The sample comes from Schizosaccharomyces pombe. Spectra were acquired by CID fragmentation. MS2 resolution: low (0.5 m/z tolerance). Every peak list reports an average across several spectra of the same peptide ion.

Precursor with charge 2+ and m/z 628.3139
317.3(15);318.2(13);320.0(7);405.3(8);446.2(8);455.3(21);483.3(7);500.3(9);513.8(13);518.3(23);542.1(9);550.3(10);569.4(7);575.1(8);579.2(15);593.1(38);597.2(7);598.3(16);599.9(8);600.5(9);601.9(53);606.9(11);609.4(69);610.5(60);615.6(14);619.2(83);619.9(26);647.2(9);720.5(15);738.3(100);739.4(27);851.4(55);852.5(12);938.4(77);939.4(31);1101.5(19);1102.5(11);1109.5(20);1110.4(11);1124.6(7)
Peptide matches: {"GPYSLEYEGIK": 0.99}
Modified residues: none
Backbone bonds with an ion: 9 of 10
Source protein: Cullin-associated NEDD8-dissociated protein 1 (knd1, Q9P3A8)
Species: Schizosaccharomyces pombe
Fragment matches:
317.3: y3
405.3: b4
446.2: y4
500.3: b5-H2O
518.3: b5
599.9: y10++
609.4: y5
619.2: precursor-H2O++
647.2: b6
738.3: y6
739.4: y6 M+1
851.4: y7
852.5: y7 M+1
938.4: y8
1101.5: y9
1102.5: y9 M+1
1109.5: b10
1110.4: b10 M+1